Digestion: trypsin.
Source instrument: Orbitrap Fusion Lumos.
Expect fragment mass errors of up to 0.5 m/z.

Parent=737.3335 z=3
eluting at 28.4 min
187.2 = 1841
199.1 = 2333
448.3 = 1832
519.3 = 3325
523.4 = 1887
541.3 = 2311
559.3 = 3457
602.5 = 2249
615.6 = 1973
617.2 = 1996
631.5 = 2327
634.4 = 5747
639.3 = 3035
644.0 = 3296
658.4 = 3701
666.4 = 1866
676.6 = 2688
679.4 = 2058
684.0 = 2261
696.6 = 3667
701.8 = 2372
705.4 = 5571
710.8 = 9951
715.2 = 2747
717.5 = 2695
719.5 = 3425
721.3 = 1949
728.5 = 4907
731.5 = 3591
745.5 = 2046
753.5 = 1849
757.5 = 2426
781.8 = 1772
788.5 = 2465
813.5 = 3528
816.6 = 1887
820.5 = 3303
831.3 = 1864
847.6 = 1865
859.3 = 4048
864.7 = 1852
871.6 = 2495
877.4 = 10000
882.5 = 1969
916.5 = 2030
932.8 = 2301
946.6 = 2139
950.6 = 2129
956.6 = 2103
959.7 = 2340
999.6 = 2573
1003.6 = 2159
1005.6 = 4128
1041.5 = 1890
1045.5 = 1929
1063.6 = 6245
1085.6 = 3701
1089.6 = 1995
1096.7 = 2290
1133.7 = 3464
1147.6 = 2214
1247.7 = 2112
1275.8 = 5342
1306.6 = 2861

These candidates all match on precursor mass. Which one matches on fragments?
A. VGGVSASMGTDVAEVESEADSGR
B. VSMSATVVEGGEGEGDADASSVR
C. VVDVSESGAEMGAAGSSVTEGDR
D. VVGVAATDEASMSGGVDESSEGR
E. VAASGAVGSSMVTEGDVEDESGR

B = VSMSATVVEGGEGEGDADASSVR. Per candidate, the matched b and y ions number 3 for A, 12 for B, 4 for C, 3 for D and 3 for E.

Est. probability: 0.99
Peaks accounted for: b(2) (187.2), y(4) (448.3), y(5) (519.3), y(11)-H2O²⁺ (523.4), b(6)-H2O (559.3), y(6) (634.4), b(7)-H2O or b(14)-H2O²⁺ (658.4), y(7) (705.4), precursor-H2O³⁺ (731.5), b(16)²⁺ (753.5), b(8)-H2O (757.5), y(8) (820.5), y(9) (877.4), b(20)-H2O²⁺ (916.5), y(21)-H2O²⁺ (1003.6), y(11)-H2O (1045.5), y(11) (1063.6), b(12) (1147.6), y(14) (1306.6)